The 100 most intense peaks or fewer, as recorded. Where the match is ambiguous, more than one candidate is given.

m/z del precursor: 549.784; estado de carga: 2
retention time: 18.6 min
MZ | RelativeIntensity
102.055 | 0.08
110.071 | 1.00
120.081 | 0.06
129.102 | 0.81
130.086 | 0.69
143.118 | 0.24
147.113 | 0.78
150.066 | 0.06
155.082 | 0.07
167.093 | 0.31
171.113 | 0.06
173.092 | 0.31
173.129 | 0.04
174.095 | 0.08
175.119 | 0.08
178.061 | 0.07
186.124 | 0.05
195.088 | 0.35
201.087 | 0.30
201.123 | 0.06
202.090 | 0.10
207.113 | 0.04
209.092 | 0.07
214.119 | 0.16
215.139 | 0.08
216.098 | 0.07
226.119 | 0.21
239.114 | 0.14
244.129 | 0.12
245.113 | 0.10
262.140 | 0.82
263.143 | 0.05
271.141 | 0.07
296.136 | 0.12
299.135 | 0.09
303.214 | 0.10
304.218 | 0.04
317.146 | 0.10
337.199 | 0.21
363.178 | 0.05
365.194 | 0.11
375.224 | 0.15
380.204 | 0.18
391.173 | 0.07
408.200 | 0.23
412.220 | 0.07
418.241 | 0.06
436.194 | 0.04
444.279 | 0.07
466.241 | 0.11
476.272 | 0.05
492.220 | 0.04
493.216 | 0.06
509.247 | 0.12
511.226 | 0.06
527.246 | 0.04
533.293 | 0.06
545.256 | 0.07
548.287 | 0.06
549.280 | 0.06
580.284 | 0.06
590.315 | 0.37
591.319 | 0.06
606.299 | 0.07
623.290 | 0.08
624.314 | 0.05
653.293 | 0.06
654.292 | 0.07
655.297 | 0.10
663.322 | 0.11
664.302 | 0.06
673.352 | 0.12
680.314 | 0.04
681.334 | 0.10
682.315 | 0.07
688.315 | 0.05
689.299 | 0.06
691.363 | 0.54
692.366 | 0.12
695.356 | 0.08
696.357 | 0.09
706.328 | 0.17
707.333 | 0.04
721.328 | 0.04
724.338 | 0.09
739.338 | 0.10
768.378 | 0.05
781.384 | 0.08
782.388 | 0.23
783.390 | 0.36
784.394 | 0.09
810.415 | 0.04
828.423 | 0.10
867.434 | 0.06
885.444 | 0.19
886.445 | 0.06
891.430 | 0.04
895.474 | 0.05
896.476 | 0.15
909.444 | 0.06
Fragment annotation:
147.113,y1
262.140,y2
375.224,y3
476.272,y4
533.293,y5
590.315,y6
691.363,y7
828.423,y8
885.444,y9
214.119,b2
271.141,b3
408.200,b4
509.247,b5
623.290,b7
724.338,b8
129.102,y1-H2O
130.086,y1-NH3
244.129,y2-H2O
245.113,y2-NH3
673.352,y7-H2O
810.415,y8-H2O
867.434,y9-H2O
706.328,b8-H2O
186.124,a2
380.204,a4
143.118,int. LG-CO
167.093,int. GH-CO
171.113,int. LG
195.088,int. GH
215.139,int. TL
216.098,int. TGG
239.114,int. HT
296.136,int. GHT
317.146,int. TGGT
110.071,immonium H
263.143,y2 isotope
591.319,y6 isotope
692.366,y7 isotope
707.333,b8-H2O isotope
886.445,y9 isotope
Matches:
  [+43.0058]-GLGHTGGTLDK	99%
Mods: carbamylation on the N-terminus | Chemical formula: C45H75N15O17 | Bonds covered: 9 of 10 | From protein: Thymidine phosphorylase (TYMP, P19971) | Precursor neutral mass: 1097.553 Da

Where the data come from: Origin (species): Homo sapiens. Conditions of this sample: clinical group: histologically normal; time: adult; material: CD4+ T cells; extract: basic reversed-phase peptide fractionation; method: basic reversed-phase fractionation, LTQ Orbitrap Velos; fraction: 24. The digest was prepared with trypsin. The peptide ions were fragmented by HCD.